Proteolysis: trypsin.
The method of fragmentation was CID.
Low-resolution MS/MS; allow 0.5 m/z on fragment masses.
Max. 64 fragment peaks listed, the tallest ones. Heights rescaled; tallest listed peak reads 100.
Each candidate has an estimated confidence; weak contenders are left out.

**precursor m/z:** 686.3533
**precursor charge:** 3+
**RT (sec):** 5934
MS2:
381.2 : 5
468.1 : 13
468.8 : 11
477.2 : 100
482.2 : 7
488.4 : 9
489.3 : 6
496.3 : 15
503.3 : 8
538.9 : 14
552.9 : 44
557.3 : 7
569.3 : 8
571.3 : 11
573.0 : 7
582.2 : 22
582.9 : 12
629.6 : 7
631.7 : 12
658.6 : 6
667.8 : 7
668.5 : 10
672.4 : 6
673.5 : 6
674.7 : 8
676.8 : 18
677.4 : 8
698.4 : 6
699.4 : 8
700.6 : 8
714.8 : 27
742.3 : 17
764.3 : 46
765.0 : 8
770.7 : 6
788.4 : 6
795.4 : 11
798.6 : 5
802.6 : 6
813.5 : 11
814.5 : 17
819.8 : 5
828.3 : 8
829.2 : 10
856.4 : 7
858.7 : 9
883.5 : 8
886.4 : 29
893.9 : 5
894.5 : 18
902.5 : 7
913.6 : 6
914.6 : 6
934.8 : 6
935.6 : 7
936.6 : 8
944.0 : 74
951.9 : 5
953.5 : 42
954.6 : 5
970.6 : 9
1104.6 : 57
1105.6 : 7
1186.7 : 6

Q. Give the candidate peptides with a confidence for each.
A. GLDDEVR(+10)VPLPNGGEMNVK(+8) 99%

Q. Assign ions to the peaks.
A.
* 477.2 = y_9 2+
* 944.0 = y_17 2+
* 1104.6 = b_10
* 764.3 = y_14 2+
* 552.9 = b_10 2+
* 953.5 = y_9
* 886.4 = y_16 2+
* 714.8 = y_13 2+
* 582.2 = y_11 2+
* 894.5 = b_8
* 742.3 = y_7
* 496.3 = b_9 2+
* 631.7 = y_12 2+
* 795.4 = b_7
* 829.2 = y_15 2+
* 1105.6 = b_10 iso1
* 856.4 = y_8
* 902.5 = b_17 2+
* 658.6 = b_12 2+
* 954.6 = y_9 iso1

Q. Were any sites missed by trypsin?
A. Count: 0.

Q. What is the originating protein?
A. Transcription elongation factor GreA (greA, A6QHF1), residues 135 to 153.